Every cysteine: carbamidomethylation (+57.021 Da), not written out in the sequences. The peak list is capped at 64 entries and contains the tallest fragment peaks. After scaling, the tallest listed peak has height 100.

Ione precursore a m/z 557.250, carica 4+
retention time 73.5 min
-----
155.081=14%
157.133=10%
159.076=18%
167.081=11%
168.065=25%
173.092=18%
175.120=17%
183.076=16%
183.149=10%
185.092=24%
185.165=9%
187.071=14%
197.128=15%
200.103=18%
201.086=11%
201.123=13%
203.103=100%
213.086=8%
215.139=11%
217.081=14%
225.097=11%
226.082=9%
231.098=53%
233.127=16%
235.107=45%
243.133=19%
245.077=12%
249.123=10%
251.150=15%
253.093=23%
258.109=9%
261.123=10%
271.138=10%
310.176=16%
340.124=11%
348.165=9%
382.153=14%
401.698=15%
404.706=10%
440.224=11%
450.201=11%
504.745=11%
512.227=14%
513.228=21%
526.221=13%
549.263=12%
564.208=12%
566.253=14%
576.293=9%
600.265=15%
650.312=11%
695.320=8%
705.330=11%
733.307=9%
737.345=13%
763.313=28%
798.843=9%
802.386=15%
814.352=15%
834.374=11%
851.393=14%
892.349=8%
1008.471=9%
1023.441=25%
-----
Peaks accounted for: 203.103 (a2+); 231.098 (b2+); 763.313 (y6+); 1023.441 (y8+); 513.228 (y4+); 243.133 (y2-H2O+); 600.265 (y5+); 512.227 (y8++); 340.124 (SHD internal); 271.138 (AAQ internal); 798.843 (y13++); 213.086 (b2-H2O+)
First choice: TEAAQEADHLHPYYSHDEL, 90%
Modified residues: none | Elemental formula: C97H136N26O35 | Matched intensity: 31% | From protein: EF-hand domain-containing protein (calu-2, Q9TYS8) | Location: 268-286 | Species: Caenorhabditis elegans

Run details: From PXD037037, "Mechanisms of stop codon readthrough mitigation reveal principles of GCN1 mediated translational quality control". Species in the dataset: Caenorhabditis elegans and Homo sapiens. Digestion enzyme: trypsin. Recorded with HCD fragmentation (instrument: Q Exactive HF).